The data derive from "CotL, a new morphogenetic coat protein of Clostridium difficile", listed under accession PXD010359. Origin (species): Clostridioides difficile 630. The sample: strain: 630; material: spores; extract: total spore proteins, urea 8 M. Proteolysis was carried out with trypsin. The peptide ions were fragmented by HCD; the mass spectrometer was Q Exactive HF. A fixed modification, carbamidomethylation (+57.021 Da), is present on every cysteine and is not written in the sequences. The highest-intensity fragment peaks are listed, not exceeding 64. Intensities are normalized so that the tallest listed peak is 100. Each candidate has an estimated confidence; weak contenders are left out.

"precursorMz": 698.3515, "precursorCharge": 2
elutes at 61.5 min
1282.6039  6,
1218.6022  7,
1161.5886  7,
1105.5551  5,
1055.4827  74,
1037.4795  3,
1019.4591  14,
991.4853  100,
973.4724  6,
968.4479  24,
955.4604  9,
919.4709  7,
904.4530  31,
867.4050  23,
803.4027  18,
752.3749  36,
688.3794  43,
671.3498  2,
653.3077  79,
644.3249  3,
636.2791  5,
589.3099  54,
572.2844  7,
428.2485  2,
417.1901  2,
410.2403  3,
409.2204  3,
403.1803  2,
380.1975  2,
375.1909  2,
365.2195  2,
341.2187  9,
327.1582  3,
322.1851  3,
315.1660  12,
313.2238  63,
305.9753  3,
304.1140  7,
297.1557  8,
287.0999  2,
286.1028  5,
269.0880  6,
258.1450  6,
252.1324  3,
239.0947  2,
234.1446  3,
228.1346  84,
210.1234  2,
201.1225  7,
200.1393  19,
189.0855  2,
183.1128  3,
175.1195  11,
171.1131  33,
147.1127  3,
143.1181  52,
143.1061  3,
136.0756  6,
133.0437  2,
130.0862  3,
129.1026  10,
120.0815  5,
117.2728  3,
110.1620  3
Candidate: LGGISTDVPM[Oxidation]SFR, probability 0.99
Formula: C60H98N16O20S
Intensity explained: 87%
Bonds covered: 11 of 12
Precursor neutral mass: 1394.688 Da
Order taken from the database: P9-M10
Fragment annotation:
  991.4853 y(9)-CH4SO
  228.1346 b(3)
  653.3077 y(5)
  1055.4827 y(9)
  313.2238 a(4)
  589.3099 y(5)-CH4SO
  143.1181 a(2)
  688.3794 y(6)-CH4SO
  752.3749 y(6)
  171.1131 b(2)
  904.4530 y(8)-CH4SO
  968.4479 y(8)
  867.4050 y(7)
  200.1393 a(3)
  803.4027 y(7)-CH4SO
  315.1660 internal-GGIS
  175.1195 y(1)
  341.2187 b(4)
  304.1140 internal-STD
  201.1225 internal-IS
  1161.5886 y(11)-CH4SO
  1282.6039 y(12)
  258.1450 internal-GIS
  636.2791 y(5)-NH3
  120.0815 immonium F
  286.1028 internal-STD-H2O
  644.3249 b(7)
  183.1128 internal-IS-H2O
  1037.4795 y(9)-H2O
  322.1851 y(2)
  409.2204 y(3)
  410.2403 b(5)-H2O
  189.0855 internal-ST
  210.1234 b(3)-H2O
  403.1803 internal-STDV
  428.2485 b(5)